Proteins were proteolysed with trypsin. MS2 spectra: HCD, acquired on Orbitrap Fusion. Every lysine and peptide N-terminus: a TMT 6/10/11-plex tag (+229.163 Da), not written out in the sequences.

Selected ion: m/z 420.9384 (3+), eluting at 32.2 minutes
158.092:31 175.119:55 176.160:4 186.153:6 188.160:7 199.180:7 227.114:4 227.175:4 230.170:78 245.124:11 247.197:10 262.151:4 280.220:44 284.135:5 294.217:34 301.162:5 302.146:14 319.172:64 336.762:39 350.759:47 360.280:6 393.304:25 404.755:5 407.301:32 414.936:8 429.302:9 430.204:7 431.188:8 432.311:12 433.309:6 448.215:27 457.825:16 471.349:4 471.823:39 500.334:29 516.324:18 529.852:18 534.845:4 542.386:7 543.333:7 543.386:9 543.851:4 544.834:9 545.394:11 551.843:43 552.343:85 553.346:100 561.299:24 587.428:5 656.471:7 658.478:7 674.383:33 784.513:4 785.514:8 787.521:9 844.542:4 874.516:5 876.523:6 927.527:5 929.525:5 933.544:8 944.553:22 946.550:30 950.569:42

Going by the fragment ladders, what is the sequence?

The precursor's neutral mass is 1259.793 Da, given m/z 420.9384 and charge 3+.

y fragments, read from the C-terminus, starting with one water and one proton (19.018):
y1 175.119: +156.101 = R
y2 262.151: +87.032 = S
y3 319.172: +57.021 = G
y4 448.215: +129.043 = E
y5 561.299: +113.084 = L/I
y6 674.383: +113.084 = L/I
Between the last y ion and the whole peptide (MH+): 586.42 = K(+229.16) with the terminal +229.16

The peptide in the match is KLIEGSR, at 1259.797 Da by calculation. The mass differences alone cannot distinguish L from I.

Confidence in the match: secure, 99%
Fragment assignments: 175.119 = y1; 262.151 = y2; 319.172 = y3; 448.215 = y4; 561.299 = y5; 674.383 = y6; 587.428 = b1; 294.217 = b1^2+; 350.759 = b2^2+; 407.301 = b3^2+; 471.823 = b4^2+; 500.334 = b5^2+; 543.851 = b6^2+; 158.092 = y1-NH3; 245.124 = y2-NH3; 301.162 = y3-H2O; 302.146 = y3-NH3; 430.204 = y4-H2O; 431.188 = y4-NH3; 534.845 = b6-H2O^2+; 414.936 = prec-H2O^3+; 230.170 = tag ion